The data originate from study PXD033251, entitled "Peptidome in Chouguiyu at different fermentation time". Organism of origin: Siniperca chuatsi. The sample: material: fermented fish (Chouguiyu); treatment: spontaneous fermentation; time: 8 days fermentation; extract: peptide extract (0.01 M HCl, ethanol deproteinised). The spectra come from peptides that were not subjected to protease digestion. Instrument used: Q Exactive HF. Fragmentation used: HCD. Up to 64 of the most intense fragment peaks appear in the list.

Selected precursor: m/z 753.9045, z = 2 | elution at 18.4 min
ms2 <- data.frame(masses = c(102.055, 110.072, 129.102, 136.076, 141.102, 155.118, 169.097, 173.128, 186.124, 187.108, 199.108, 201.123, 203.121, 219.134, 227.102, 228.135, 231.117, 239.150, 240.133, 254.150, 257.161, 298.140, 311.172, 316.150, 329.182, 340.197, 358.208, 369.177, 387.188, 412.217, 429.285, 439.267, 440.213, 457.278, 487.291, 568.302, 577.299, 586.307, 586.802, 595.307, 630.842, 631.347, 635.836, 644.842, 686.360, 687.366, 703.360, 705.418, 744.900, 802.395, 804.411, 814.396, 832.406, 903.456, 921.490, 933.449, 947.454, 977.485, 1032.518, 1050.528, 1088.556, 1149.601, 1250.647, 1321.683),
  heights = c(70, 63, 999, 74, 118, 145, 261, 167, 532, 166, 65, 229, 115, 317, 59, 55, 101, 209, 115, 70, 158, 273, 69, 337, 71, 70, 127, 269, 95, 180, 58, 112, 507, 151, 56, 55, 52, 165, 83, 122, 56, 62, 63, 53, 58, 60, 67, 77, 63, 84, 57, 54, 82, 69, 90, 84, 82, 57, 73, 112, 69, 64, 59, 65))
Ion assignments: 102.06 (immonium E) | 169.10 (b2-NH3) | 186.12 (b2) | 201.12 (y2-H2O) | 219.13 (y2) | 239.15 (b3-H2O) | 240.13 (b3-NH3) | 257.16 (b3) | 340.20 (b4-H2O) | 358.21 (b4) | 429.29 (a5) | 439.27 (b5-H2O) | 457.28 (b5) | 586.31 (b12-H2O^2) | 595.31 (b12^2) | 635.84 (b13-H2O^2) | 644.84 (b13^2) | 686.36 (b14-H2O^2) | 687.37 (b7) | 705.42 (y7) | 744.90 (p-H2O^2) | 802.40 (b8) | 921.49 (y9) | 1032.52 (y10-H2O) | 1050.53 (y10) | 1088.56 (b11) | 1149.60 (y11) | 1250.65 (y12) | 1321.68 (y13)
Likeliest peptide: GKATVETDTGKTVTV
Probability correct: 99%
Mods: none
Molecular formula: C63H111N17O25
Theoretical neutral mass: 1505.7937 Da
Precursor mass error: +0.5 ppm
Bond coverage: 10 of 14
Measured neutral mass: 1505.794 Da
Residues whose order the peaks leave open: G1-K2, T9-K11, T14-V15